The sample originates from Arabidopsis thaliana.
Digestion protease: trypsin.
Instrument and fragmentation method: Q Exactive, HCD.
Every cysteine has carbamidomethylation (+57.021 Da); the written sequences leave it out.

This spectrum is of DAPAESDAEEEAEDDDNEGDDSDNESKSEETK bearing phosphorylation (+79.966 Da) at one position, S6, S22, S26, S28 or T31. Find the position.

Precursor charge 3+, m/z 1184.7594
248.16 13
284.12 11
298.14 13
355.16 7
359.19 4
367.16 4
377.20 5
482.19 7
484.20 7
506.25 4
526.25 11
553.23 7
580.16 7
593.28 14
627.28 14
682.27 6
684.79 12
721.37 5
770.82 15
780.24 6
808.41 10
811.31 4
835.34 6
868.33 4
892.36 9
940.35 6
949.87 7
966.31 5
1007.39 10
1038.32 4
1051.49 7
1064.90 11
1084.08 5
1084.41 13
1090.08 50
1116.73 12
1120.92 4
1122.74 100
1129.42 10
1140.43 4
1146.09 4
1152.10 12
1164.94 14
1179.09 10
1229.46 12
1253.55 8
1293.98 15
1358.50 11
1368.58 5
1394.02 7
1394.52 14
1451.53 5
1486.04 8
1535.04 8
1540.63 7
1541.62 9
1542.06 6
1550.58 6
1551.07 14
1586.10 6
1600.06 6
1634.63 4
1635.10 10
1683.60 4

Evidence: y14^2+ at 770.82, y21^2+ at 1164.94 and y23^2+ at 1293.98. Fits S6. Does not fit S22. For y14^2+ at 770.82, y21^2+ at 1164.94 and y23^2+ at 1293.98, S6 gives a match and placement on S26 gives none. Putting the modification on S6 matches y5 at 593.28, y14^2+ at 770.82 and y23^2+ at 1293.98; putting it on S28 does not. It is on S6, making the peptide DAPAES[Phospho]DAEEEAEDDDNEGDDSDNESKSEETK.

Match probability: 99%
Identified fragments: y2 at 248.16, y3 at 377.20, y4 at 506.25, y5 at 593.28, y6 at 721.37, y7 at 808.41, y9 at 1051.49, y9^2+ at 526.25, y11 at 1253.55, y11^2+ at 627.28, y12 at 1368.58, y12^2+ at 684.79, y14 at 1540.63, y14^2+ at 770.82, y15^2+ at 835.34, y16^2+ at 892.36, y17^2+ at 949.87, y18^2+ at 1007.39, y19^2+ at 1064.90, y20^2+ at 1129.42, y21^2+ at 1164.94, y22^2+ at 1229.46, y23^2+ at 1293.98, y24^2+ at 1358.50, y25^2+ at 1394.02, y26^2+ at 1451.53, y27^2+ at 1535.04, y30^2+ at 1683.60, y30^3+ at 1122.74, b3 at 284.12, b4 at 355.16, b5 at 484.20, b9 at 966.31, y3-H2O at 359.19, y20-NH3^2+ at 1120.92, y27-H3PO4^2+ at 1486.04, y28-H3PO4^2+ at 1550.58, y29-H3PO4^2+ at 1586.10, b6-H3PO4 at 553.23, b9-H3PO4 at 868.33, parent-H3PO4^3+ at 1152.10, parent-NH3^3+ at 1179.09, int PAE at 298.14, int PAES[Phospho]D at 580.16, y25^2+ iso1 at 1394.52, y14 iso1 at 1541.62, y28-H3PO4^2+ iso1 at 1551.07